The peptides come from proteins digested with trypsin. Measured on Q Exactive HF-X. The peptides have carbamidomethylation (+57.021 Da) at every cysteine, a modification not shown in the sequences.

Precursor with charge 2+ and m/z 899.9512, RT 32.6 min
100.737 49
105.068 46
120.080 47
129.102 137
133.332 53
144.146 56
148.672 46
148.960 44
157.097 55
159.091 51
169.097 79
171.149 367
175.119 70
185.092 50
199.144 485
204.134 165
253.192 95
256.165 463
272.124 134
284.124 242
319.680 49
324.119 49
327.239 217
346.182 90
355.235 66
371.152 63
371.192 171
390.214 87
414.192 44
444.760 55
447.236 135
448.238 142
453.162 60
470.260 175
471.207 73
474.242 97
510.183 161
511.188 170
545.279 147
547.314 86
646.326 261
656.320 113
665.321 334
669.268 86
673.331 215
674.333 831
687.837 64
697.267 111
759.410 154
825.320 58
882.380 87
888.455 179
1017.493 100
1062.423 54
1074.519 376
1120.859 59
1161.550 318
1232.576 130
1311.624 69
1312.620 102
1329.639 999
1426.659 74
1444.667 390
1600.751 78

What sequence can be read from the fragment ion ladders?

Precursor neutral mass is 1797.888 Da (m/z 899.9512, charge state 2+).

The y ladder begins at 19.018 (water plus a proton) and is read from the C-terminus:
y1 175.119: +156.101 = R
y3 346.182: +171.063 = a gap, perhaps G + N
y4 474.242: +128.060 = Q
y5 545.279: +71.037 = A
y6 646.326: +101.047 = T
y7 759.410: +113.084 = L/I
y8 888.455: +129.045 = E
y9 1017.493: +129.038 = E
y10 1074.519: +57.026 = G
y11 1161.550: +87.031 = S
y12 1232.576: +71.026 = A
y13 1329.639: +97.063 = P
y14 1444.667: +115.028 = D
y(n) 1600.751: +156.084 = a gap, perhaps R, or G + V
From: last y ion; to: whole peptide (MH+); difference: 198.14 = tentatively V + V

With a proton (1.007) as the starting point, the b ladder from the N-terminus reads:
b2 199.144: +198.137 = tentatively V + V
b3 256.165: +57.021 = G
b4 355.235: +99.070 = V
b5 470.260: +115.025 = D

These singly charged ions give only part of the sequence: (198.137 Da)GVDPASGEELTAQ(171.063 Da)R. L is written for L/I.

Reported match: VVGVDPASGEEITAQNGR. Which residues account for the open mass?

198.137 = VV (calculated 198.137)
171.063 = NG (calculated 171.064)
Whole peptide: calculated 1797.886 Da, measured 1797.888.

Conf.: 0.99
Peak labels: int VG-CO at 129.102, int VG at 157.097, int PA at 169.097, a2+ at 171.149, y1+ at 175.119, b2+ at 199.144, b3+ at 256.165, int GVD at 272.124, int DPA at 284.124, a4+ at 327.239, y3+ at 346.182, b4+ at 355.235, int VGVD at 371.192, b5+ at 470.260, y4+ at 474.242, y5+ at 545.279, y6+ at 646.326, y13-H2O++ at 656.320, y13++ at 665.321, y7+ at 759.410, y8+ at 888.455, y9+ at 1017.493, y10+ at 1074.519, y11+ at 1161.550, y12+ at 1232.576, y13-H2O+ at 1311.624, y13-NH3+ at 1312.620, y13+ at 1329.639, y14-H2O+ at 1426.659, y14+ at 1444.667, y16+ at 1600.751